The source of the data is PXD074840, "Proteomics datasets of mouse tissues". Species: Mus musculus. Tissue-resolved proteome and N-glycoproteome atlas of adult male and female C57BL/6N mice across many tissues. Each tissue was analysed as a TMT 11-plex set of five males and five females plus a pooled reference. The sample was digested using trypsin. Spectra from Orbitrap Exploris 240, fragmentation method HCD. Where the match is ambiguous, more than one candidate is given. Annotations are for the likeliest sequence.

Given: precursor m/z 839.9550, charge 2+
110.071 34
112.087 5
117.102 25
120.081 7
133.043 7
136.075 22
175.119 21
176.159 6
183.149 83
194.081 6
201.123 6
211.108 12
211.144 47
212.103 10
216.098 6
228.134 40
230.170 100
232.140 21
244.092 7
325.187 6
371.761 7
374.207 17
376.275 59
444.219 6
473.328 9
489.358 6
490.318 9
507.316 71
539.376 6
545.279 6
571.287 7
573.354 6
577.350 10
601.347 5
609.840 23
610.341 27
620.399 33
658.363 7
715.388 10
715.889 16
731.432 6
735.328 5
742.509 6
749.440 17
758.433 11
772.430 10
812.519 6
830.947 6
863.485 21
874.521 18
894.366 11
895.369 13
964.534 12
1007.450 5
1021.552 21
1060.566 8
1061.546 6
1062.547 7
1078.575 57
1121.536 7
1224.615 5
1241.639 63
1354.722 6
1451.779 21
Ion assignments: {"y1 +K[+229.1629]": 376.275, "y2 +M": 507.316, "y3 +I": 620.399, "y4 +E": 749.440, "y5 +N": 863.485, "y6 +T": 964.534, "y7 +G": 1021.552, "y8 +G": 1078.575, "y9 +Y": 1241.639, "y10 +I": 1354.722, "y11 +P": 1451.779, "b2 +VQ": 228.134, "b3 +P": 325.187, "y4-H2O": 731.432, "y8-H2O": 1060.566, "y8-NH3": 1061.546, "y9-NH3": 1224.615, "b2-NH3": 211.108, "prec-H2O++": 830.947, "int. PI-CO": 183.149, "int. PI": 211.144, "int. TN": 216.098, "int. NE": 244.092, "int. PIY": 374.207, "imm. Y": 136.075, "whole tag": 230.170, "y8-NH3 isotope": 1062.547}
Assignment: VQPIYGGTNEIMK[+229.1629] (prob. 99%)
Theoretical neutral mass: 1677.8963 Da | Mass error: -0.5 ppm | Share of listed intensity explained: 65% | Bond coverage: 11 of 12 | Protein match: Long-chain specific acyl-CoA dehydrogenase, mitochondrial (Acadl, P51174) | Residues: 407-419 | Precursor neutral mass: 1677.895 Da | Order not fixed by the main ion series: V1-Q2